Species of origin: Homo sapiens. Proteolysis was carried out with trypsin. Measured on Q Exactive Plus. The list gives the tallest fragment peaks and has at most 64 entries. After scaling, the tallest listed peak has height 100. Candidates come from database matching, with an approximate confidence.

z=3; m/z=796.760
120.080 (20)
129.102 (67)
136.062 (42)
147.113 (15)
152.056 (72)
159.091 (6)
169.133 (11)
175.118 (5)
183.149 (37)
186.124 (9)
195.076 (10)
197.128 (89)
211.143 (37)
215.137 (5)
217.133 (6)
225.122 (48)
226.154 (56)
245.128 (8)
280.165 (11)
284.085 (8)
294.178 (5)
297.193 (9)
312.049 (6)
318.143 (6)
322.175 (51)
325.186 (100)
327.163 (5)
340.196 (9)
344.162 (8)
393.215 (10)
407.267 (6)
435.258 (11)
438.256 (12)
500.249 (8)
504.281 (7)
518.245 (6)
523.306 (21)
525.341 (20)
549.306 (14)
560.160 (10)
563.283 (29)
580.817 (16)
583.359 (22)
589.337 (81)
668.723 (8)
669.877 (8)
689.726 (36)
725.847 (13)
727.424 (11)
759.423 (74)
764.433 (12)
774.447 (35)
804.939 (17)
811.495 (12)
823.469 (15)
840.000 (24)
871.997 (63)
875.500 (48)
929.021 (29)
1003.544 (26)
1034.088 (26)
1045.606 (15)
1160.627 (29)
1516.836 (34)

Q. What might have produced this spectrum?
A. (ac)-S(ph)LPLNPKPFLNGLTGKPVM(ox)VK
ID confidence: near certain
Close rivals: -

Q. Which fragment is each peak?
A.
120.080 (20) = imm. F
129.102 (67) = y1-H2O
136.062 (42) = unassigned
147.113 (15) = y1
152.056 (72) = unassigned
159.091 (6) = unassigned
169.133 (11) = unassigned
175.118 (5) = unassigned
183.149 (37) = unassigned
186.124 (9) = unassigned
195.076 (10) = unassigned
197.128 (89) = unassigned
211.143 (37) = unassigned
215.137 (5) = unassigned
217.133 (6) = unassigned
225.122 (48) = b2-H3PO4
226.154 (56) = unassigned
245.128 (8) = unassigned
280.165 (11) = unassigned
284.085 (8) = unassigned
294.178 (5) = unassigned
297.193 (9) = unassigned
312.049 (6) = unassigned
318.143 (6) = unassigned
322.175 (51) = b3-H3PO4
325.186 (100) = internal-PLN
327.163 (5) = unassigned
340.196 (9) = internal-NPK
344.162 (8) = internal-PVM(ox)
393.215 (10) = y3
407.267 (6) = unassigned
435.258 (11) = b4-H3PO4
438.256 (12) = y8++
500.249 (8) = unassigned
504.281 (7) = unassigned
518.245 (6) = unassigned
523.306 (21) = y10++
525.341 (20) = y5-CH4SO
549.306 (14) = b5-H3PO4
560.160 (10) = unassigned
563.283 (29) = unassigned
580.817 (16) = unassigned
583.359 (22) = internal-PKPFL
589.337 (81) = y5
668.723 (8) = unassigned
669.877 (8) = unassigned
689.726 (36) = unassigned
725.847 (13) = unassigned
727.424 (11) = unassigned
759.423 (74) = unassigned
764.433 (12) = unassigned
774.447 (35) = y7
804.939 (17) = unassigned
811.495 (12) = unassigned
823.469 (15) = unassigned
840.000 (24) = unassigned
871.997 (63) = unassigned
875.500 (48) = y8
929.021 (29) = unassigned
1003.544 (26) = unassigned
1034.088 (26) = unassigned
1045.606 (15) = y10
1160.627 (29) = unassigned
1516.836 (34) = y14